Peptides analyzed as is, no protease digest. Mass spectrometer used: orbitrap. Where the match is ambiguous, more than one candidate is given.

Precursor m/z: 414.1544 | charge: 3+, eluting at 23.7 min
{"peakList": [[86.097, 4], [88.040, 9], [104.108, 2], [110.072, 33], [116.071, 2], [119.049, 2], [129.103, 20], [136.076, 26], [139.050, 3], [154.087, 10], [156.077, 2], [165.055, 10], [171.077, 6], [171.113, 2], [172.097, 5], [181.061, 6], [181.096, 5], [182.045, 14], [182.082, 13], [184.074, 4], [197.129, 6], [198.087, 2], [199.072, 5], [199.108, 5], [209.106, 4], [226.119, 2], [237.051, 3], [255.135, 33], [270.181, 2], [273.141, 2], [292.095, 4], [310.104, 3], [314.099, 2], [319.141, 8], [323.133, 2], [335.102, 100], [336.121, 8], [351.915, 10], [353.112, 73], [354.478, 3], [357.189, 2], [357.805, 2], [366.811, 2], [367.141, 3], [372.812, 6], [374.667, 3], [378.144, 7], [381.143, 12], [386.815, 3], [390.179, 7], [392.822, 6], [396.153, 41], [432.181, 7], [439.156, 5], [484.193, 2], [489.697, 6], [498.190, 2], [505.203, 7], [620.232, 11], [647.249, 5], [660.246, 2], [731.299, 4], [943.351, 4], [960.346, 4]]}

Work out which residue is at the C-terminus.
Y (tyrosine).

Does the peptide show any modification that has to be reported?
Yes, oxidation on M2.

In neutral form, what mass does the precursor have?
It comes to 1239.441 Da, via (m/z − 1.00728) × 3.

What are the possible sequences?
{"DM[Oxidation]DDKDDAHY": "99%"}

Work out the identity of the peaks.
88.040 [a1+]; 110.072 [imm. H]; 136.076 [imm. Y]; 182.082 [y1+]; 199.072 [b2-CH4SO+]; 314.099 [b3-CH4SO+]; 319.141 [y2+]; 374.667 [y6++]; 390.179 [y3+]; 392.822 [p-CH4SO+++]; 432.181 [y7++]; 439.156 [int DDAH]; 489.697 [y8++]; 505.203 [y4+]; 620.232 [y5+]; 731.299 [y6-NH3+]

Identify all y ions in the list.
y1, y2, y3, y4, y5, y6, y7 and y8.